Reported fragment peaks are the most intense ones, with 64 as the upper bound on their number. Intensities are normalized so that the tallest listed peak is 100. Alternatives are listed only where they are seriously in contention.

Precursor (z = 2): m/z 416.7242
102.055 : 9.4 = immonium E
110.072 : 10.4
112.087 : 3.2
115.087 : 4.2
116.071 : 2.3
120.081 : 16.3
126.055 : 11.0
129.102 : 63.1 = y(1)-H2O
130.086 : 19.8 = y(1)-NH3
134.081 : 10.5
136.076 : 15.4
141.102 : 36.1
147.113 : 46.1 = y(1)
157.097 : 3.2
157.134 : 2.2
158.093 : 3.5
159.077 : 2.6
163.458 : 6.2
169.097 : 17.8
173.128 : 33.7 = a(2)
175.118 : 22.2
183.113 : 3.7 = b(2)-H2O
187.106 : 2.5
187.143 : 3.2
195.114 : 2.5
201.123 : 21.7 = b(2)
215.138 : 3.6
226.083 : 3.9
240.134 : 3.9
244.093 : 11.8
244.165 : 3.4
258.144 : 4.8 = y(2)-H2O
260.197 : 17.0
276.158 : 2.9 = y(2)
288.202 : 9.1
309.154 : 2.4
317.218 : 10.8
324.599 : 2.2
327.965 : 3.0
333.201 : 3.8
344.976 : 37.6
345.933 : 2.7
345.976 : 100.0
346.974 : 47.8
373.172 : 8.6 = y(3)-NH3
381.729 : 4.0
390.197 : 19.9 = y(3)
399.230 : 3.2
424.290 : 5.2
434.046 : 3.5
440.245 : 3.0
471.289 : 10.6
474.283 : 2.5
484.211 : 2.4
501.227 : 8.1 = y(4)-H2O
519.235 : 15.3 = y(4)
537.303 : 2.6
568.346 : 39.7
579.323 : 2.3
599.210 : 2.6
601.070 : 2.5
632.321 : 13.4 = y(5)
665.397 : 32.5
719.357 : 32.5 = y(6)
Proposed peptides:
1. ISIENEK (prob. 0.99)
Modifications: none; Formula: C35H61N9O14; Calculated mass: 831.4338 Da; Intensity explained: 35%; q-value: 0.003; Residues the ladder does not order: none

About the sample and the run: The specimen is from Sus scrofa domesticus. The sample: strain: primary endometrial cells; material: extracellular vesicles from cell culture medium; medium: DMEM without fetal bovine serum. For digestion, trypsin was used. The spectra were recorded on Q Exactive.